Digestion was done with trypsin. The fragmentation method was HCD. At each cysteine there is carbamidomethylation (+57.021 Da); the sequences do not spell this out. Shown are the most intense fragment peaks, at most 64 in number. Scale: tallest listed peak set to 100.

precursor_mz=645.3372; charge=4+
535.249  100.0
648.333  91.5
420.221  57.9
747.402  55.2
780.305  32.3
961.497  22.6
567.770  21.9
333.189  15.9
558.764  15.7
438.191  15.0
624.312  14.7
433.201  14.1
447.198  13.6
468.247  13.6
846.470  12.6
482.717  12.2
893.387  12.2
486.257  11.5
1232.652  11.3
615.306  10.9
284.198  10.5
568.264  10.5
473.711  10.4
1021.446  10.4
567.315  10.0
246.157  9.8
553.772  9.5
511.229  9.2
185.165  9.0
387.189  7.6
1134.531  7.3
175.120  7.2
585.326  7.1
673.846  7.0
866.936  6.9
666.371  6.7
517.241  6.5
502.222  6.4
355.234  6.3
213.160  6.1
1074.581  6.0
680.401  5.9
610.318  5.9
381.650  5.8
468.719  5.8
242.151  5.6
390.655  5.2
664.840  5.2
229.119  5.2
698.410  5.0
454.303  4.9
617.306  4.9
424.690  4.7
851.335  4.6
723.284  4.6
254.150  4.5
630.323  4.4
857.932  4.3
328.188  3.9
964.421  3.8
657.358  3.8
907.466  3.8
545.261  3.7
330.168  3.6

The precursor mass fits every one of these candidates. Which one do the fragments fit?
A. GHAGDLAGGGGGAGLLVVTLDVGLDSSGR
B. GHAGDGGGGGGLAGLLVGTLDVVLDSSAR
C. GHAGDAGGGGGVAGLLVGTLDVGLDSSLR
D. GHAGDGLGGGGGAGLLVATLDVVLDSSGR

The answer is B. The b and y ions that match come to 1 for A, 25 for B, 18 for C and 13 for D.

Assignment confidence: 99%
Peaks accounted for: [(175.120, "y1+ +R"), (246.157, "y2+ +A"), (333.189, "y3+ +S"), (420.221, "y4+ +S"), (535.249, "y5+ +D"), (648.333, "y6+ +L"), (747.402, "y7+ +V"), (846.470, "y8+ +V"), (961.497, "y9+ +D"), (1074.581, "y10+ +L"), (1232.652, "y12+ +GT"), (723.284, "b10+"), (780.305, "b11+ +G"), (390.655, "b11++"), (893.387, "b12+ +L"), (447.198, "b12++"), (964.421, "b13+ +A"), (482.717, "b13++"), (1021.446, "b14+ +G"), (511.229, "b14++"), (1134.531, "b15+ +L"), (567.770, "b15++"), (624.312, "b16++ +L"), (673.846, "b17++ +V"), (866.936, "b21++"), (517.241, "y5-H2O+"), (630.323, "y6-H2O+"), (657.358, "y13-H2O++"), (381.650, "b11-H2O++"), (438.191, "b12-H2O++"), (473.711, "b13-H2O++"), (502.222, "b14-H2O++"), (558.764, "b15-H2O++"), (615.306, "b16-H2O++"), (664.840, "b17-H2O++"), (857.932, "b21-H2O++"), (907.466, "b22-H2O++"), (185.165, "internal LV-CO"), (213.160, "internal LV"), (229.119, "internal LD"), (242.151, "internal GLA"), (284.198, "internal GLL"), (328.188, "internal LDV"), (330.168, "internal TLD"), (355.234, "internal LAGL"), (387.189, "internal GTLD")]